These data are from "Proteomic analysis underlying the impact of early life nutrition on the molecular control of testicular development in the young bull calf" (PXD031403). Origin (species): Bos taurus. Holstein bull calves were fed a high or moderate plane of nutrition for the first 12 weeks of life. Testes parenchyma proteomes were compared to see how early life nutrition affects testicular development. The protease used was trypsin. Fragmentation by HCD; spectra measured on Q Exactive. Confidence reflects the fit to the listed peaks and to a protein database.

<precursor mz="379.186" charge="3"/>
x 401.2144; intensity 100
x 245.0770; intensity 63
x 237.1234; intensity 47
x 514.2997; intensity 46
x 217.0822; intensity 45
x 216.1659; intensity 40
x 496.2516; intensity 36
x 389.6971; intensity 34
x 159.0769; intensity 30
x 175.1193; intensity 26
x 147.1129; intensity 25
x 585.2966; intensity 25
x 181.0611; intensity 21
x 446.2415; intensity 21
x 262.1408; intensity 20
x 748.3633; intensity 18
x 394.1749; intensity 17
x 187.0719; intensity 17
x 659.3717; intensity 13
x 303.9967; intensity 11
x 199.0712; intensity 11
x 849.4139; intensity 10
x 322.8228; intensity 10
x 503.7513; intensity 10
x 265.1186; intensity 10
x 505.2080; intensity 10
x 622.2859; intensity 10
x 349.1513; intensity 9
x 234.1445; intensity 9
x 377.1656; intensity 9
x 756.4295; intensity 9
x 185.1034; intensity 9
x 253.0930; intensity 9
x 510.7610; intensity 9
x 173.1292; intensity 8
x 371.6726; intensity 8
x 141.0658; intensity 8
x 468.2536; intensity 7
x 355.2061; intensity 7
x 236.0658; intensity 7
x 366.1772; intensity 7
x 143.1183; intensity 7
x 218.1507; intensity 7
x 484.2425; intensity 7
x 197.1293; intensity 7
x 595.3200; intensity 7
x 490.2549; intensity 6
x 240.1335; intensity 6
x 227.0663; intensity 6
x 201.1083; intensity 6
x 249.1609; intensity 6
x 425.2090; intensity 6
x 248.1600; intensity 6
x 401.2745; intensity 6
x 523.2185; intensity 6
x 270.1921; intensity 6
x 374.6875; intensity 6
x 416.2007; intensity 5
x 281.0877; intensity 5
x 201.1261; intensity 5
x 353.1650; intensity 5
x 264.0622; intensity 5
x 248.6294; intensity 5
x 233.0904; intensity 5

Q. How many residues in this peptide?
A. Residue count: 9.

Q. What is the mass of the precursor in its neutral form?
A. 1134.536 Da. Working: subtract the proton mass 1.00728 from the m/z, then multiply by 3.

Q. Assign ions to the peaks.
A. 147.1129 is y1 +K, 234.1445 is y2 +S, 394.1749 is y3 +C[Carbamidomethyl], 523.2185 is y4 +E, 622.2859 is y5 +V, 389.6971 is y6++ +R, 446.2415 is y7++ +L, 503.7513 is y8++ +D, 245.0770 is b2 +ED, 505.2080 is y4-H2O, 227.0663 is b2-H2O, 496.2516 is b4-H2O, 248.6294 is b4-H2O++, 595.3200 is b5-H2O, 217.0822 is a2

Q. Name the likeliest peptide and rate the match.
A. EDLRVEC[Carbamidomethyl]SK
Posterior probability: 99%